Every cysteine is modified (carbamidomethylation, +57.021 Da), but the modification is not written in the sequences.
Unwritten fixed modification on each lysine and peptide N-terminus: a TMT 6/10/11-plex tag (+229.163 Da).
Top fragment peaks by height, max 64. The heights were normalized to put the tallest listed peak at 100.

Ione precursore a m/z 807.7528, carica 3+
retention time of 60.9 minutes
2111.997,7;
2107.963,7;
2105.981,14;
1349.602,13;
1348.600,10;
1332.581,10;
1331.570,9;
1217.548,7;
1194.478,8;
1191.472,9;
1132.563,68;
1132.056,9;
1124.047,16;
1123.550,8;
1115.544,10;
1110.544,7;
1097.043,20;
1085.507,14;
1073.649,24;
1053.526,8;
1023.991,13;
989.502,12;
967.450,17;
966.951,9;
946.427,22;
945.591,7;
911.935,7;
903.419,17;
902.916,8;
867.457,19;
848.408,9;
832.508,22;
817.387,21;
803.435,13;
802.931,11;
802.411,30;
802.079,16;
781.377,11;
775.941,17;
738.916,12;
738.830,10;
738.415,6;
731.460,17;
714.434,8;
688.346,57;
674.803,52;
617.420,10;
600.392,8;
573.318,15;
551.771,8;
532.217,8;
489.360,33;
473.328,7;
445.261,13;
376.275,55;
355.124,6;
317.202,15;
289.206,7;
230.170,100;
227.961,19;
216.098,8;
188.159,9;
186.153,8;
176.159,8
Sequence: SQQDEERMDQLTNQLK
Conf.: 0.99
Modifications: only the fixed ones; Calculated monoisotopic mass: 2420.2371 Da; Error: -0.2 ppm; Share of listed intensity explained: 68%; Backbone bonds with an ion: 14 of 15; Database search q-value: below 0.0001; Source protein: Tropomyosin-2 (Tm2, P09491); Position in protein: 134-149; Organism: Drosophila melanogaster; Observed mass: 2420.237 Da; Residues whose order the peaks leave open: M8-D9
Fragment annotation:
- int(TN), 216.10
- whole tag, 230.17
- a(1), 289.21
- b(1), 317.20
- y(1), 376.28
- b(2), 445.26
- y(2), 489.36
- int(ERMD), 532.22
- b(7)++, 551.77
- b(3), 573.32
- y(3)-NH3, 600.39
- y(3), 617.42
- b(9)++, 674.80
- b(4), 688.35
- y(4)-NH3, 714.43
- y(4), 731.46
- y(10)++, 738.42
- b(10)++, 738.83
- precursor-NH3+++, 802.08
- precursor-NH3+++ iso1, 802.41
- y(11)++, 802.93
- y(11)++ iso1, 803.44
- b(5), 817.39
- y(5), 832.51
- y(12)++, 867.46
- b(13)++, 902.92
- b(13)++ iso1, 903.42
- y(6), 945.59
- b(6), 946.43
- b(14)++, 966.95
- b(14)++ iso1, 967.45
- y(7), 1073.65
- b(7)-NH3, 1085.51
- b(9)-NH3, 1331.57
- b(9)-NH3 iso1, 1332.58
- b(9), 1348.60
- b(9) iso1, 1349.60

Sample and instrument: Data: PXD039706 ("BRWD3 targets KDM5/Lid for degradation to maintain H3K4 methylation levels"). Taxonomy: Drosophila melanogaster. Sample details: material: embryos; time: 18-24 h after egg laying; extract: anti-HA immunoprecipitation; mixed conditions: BRWD3-HA IP and Oregon-R control IP, 3 replicates each. Protein cleavage by trypsin. The mass spectrometer used was Orbitrap Fusion, with HCD as the fragmentation method.